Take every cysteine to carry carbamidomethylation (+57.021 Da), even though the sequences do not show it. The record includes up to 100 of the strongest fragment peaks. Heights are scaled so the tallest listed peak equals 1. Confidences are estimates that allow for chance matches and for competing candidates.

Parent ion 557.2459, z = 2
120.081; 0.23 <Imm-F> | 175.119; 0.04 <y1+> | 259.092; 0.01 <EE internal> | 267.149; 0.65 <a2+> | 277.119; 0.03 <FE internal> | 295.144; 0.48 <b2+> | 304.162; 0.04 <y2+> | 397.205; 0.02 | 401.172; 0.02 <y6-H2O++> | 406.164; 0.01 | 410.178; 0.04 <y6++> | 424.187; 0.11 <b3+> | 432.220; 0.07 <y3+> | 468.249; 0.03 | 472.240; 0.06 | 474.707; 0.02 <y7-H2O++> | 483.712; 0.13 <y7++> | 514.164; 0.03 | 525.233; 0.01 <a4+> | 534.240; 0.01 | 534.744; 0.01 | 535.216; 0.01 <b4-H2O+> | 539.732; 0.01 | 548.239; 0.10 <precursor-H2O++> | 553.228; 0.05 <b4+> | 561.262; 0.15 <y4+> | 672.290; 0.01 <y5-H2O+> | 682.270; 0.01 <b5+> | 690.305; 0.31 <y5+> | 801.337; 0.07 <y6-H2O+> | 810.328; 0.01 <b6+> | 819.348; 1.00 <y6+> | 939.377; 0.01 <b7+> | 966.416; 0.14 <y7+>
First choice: FFEEEQER (99%)
Modified residues: none; Precursor error: -0.2 ppm; Order taken from the database: none

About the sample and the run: Fragmentation technique: HCD. Sample: chemically synthesised peptides.